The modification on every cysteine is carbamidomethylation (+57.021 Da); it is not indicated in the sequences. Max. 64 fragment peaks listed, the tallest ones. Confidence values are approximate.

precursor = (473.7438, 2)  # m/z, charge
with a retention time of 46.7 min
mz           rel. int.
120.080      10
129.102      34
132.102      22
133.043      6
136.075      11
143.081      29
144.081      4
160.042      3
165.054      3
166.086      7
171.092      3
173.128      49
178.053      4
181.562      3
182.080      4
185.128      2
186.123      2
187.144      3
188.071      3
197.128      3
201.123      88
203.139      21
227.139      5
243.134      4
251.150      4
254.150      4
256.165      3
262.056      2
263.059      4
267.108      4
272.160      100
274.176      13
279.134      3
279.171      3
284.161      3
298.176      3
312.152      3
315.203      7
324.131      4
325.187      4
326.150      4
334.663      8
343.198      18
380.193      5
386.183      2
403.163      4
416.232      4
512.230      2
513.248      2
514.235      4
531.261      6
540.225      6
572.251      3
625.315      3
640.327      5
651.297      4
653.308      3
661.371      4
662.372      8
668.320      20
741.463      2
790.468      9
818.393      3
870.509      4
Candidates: {"KCLEHLF": "90%"}
Mods: only the fixed ones
Chemical formula: C43H67N11O11S
Mass error: -1.2 ppm
Bonds covered: 4 of 6
Residues whose order the peaks leave open: C2-E4
Assignments:
m/z 166.09: y1
m/z 279.17: y2
m/z 416.23: y3
m/z 818.39: y6
m/z 531.26: b4
m/z 668.32: b5
m/z 334.66: b5(2+)
m/z 513.25: b4-H2O
m/z 514.24: b4-NH3
m/z 651.30: b5-NH3
m/z 326.15: b5-NH3(2+)
m/z 640.33: a5
m/z 120.08: Imm-F
m/z 133.04: Imm-C(cam)

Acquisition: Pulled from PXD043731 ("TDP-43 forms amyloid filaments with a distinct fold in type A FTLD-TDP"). Sample source (organism): Homo sapiens. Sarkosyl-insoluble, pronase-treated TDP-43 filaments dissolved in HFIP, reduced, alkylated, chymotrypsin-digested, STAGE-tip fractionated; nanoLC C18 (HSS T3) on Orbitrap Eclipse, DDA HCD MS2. Digestion protease: chymotrypsin. The instrument in this experiment was Orbitrap Eclipse; ions were fragmented by HCD.